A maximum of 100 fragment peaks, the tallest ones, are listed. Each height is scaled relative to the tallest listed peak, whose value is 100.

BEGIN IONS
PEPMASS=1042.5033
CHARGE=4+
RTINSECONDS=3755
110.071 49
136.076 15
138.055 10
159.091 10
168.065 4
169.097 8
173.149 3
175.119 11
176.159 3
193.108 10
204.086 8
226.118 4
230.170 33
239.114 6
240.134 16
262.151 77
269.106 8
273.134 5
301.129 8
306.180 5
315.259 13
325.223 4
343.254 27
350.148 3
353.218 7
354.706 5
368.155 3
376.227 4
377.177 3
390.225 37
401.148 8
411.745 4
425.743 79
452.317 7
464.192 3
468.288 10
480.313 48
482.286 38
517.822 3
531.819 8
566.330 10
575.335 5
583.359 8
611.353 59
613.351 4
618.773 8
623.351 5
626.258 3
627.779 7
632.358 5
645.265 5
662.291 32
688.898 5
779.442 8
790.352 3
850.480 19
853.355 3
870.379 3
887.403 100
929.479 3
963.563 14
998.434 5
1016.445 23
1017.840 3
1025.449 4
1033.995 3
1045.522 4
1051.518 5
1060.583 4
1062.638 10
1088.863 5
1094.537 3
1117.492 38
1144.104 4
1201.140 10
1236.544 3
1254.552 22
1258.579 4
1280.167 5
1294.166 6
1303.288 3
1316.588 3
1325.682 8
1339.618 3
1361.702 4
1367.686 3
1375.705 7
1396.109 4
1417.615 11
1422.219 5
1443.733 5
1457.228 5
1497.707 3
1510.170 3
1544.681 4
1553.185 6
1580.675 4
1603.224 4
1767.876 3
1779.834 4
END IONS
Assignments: 175.119 (y1) | 262.151 (y2) | 377.177 (y3) | 662.291 (y6) | 790.352 (y7) | 887.403 (y8) | 1016.445 (y9) | 1117.492 (y10) | 1254.552 (y11) | 627.779 (y11^2) | 1417.615 (y12) | 1580.675 (y13) | 1258.579 (y18^2) | 1396.109 (y20^2) | 1553.185 (y23^2) | 343.254 (b1) | 480.313 (b2) | 611.353 (b3) | 306.180 (b3^2) | 354.706 (b4^2) | 779.442 (b5) | 390.225 (b5^2) | 850.480 (b6) | 425.743 (b6^2) | 963.563 (b7) | 482.286 (b7^2) | 1062.638 (b8) | 531.819 (b8^2) | 575.335 (b9^2) | 632.358 (b10^2) | 688.898 (b11^2) | 1144.104 (b16^2) | 1294.166 (b18^2) | 1375.705 (b19^2) | 1457.228 (b20^2) | 645.265 (y6-NH3) | 870.379 (y8-NH3) | 998.434 (y9-H2O) | 1236.544 (y11-H2O) | 618.773 (y11-H2O^2) | 1544.681 (y23-NH3^2) | 566.330 (b9-H2O^2) | 623.351 (b10-H2O^2) | 315.259 (a1) | 452.317 (a2) | 583.359 (a3) | 169.097 (int(PA)) | 226.118 (int(PQ)) | 239.114 (int(HT)) | 240.134 (int(PAA)) | 269.106 (int(HM)) | 273.134 (int(NW-CO)) | 301.129 (int(NW)) | 350.148 (int(WY)) | 353.218 (int(PAAL)) | 368.155 (int(HTE)) | 401.148 (int(PGMD)) | 464.192 (int(YNW)) | 626.258 (int(PQPGMD)) | 110.071 (H immonium) | 136.076 (Y immonium) | 159.091 (W immonium) | 230.170 (tag ion)
Candidate: [+229.1629]-IHMPAALVSNLC[+57.0215]DDK[+229.1629]YNWYYHTEPQPGMDSR [high, 99%]
Modified residues: a TMT 6/10/11-plex tag on the N-terminus, carbamidomethylation on C12 and a TMT 6/10/11-plex tag on K15 | Error: -0.3 ppm | Protein match: Choline dehydrogenase, mitochondrial (Chdh, Q8BJ64) | Protein positions: 90-120 | Residues whose order the peaks leave open: C12-D13, D14-Y16, N17-W18, P26-M28

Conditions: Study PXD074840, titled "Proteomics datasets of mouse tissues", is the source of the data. organism=Mus musculus. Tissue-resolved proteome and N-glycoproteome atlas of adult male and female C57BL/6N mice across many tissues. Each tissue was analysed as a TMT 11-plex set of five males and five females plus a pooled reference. Enzyme: trypsin. Run on Orbitrap Exploris 240, fragmented with HCD.